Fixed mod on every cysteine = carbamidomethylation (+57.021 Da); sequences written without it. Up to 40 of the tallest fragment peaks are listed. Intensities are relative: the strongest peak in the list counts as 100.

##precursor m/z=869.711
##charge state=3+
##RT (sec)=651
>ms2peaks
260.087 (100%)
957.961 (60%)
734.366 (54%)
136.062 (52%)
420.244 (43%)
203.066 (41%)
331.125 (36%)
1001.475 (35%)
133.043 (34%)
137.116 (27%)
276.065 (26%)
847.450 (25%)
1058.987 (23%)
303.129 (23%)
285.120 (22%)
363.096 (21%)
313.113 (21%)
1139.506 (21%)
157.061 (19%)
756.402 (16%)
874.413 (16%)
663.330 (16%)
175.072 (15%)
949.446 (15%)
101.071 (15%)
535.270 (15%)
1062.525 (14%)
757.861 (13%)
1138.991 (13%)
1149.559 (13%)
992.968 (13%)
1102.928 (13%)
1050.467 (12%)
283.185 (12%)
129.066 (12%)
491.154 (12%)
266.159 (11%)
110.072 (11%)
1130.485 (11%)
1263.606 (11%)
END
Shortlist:
* SDGACDSPSSDK[Label:13C(6)15N(2)]ENSSQIAQDHQK[Label:13C(6)15N(2)], probability 99%
Mods: a heavy SILAC label on K12 and a heavy SILAC label on K24
Chemical formula: C88[13C]12H159N29[15N]4O46S
Theoretical neutral mass: 2606.1122 Da
Backbone bonds with an ion: 13 of 23
Source protein: Tyrosine-protein kinase BAZ1B (BAZ1B, Q9UIG0)
Protein positions: 152-175
Organism: Homo sapiens
Peaks accounted for:
ion	m/z
imm(Q)	101.071
imm(H)	110.072
internal GA	129.066
imm(C(cam))	133.043
y1-18	137.116
a2	175.072
b2	203.066
b3	260.087
y2-17	266.159
internal CD	276.065
y2	283.185
a4	303.129
b4-18	313.113
b4	331.125
internal CDS	363.096
y3	420.244
b5	491.154
y4	535.270
y5	663.330
y6	734.366
y7	847.450
y17-17^2+	949.446
y17^2+	957.961
y18-17^2+	992.968
y18^2+	1001.475
y19-17^2+	1050.467
y19^2+	1058.987
y20-17^2+	1130.485
y11	1263.606

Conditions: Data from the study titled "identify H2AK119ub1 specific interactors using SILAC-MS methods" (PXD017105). Species sampled: Homo sapiens. Sample details: strain: HEK293T; material: nuclear extract pull-down; extract: mononucleosome pull-down, in-gel digest; bait: H2AK119ub1 mononucleosome and unmodified H2A mononucleosome mixed. Digest: trypsin. MS2 spectra: HCD, acquired on Q Exactive.